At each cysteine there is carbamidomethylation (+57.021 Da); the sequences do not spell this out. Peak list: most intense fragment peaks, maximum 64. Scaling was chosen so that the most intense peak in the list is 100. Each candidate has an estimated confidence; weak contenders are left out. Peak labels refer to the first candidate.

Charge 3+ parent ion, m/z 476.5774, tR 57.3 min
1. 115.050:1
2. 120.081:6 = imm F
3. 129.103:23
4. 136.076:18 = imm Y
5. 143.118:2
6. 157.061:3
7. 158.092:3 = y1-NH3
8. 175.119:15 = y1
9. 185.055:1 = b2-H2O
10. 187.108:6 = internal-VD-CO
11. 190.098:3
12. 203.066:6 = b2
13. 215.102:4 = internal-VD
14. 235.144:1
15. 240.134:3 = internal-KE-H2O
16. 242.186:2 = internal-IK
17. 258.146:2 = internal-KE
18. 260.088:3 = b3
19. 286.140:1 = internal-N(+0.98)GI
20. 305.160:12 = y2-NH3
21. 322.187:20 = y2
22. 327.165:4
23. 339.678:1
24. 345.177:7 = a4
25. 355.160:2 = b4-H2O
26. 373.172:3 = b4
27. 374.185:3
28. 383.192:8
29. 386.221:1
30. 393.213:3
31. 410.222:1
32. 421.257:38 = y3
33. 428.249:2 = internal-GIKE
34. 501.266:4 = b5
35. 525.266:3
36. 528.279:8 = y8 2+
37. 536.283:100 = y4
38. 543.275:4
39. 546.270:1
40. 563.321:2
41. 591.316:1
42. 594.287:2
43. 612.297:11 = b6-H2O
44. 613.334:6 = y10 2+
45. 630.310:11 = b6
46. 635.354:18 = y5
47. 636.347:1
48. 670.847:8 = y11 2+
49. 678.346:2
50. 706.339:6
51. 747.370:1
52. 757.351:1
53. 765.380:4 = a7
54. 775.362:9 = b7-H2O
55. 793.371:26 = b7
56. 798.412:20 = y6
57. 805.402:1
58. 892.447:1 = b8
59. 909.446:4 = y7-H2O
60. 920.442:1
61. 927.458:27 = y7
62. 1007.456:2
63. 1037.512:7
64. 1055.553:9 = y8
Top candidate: SN(+0.98)GIKEYVDVFR - almost certain
Modifications: deamidation on N2
Elemental formula: C64H98N16O21
Mass error: +0.8 ppm
Protein match: Aspartate--tRNA ligase, cytoplasmic (SMACR_00193, A0A8S9A0Y6)
Organism: Sordaria macrospora
Observed mass: 1426.710 Da
Residues the ladder does not order: none

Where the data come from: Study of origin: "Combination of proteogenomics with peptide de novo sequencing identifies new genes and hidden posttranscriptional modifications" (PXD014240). Species: Sordaria macrospora. Sample conditions: strain: R19027 (wild type); genotype: wild type; genome: PRJNA391581; material: mycelium; time: 7 days; medium: BMM liquid medium; method: trypsin digestion, pH 8. The enzyme used for digestion was trypsin.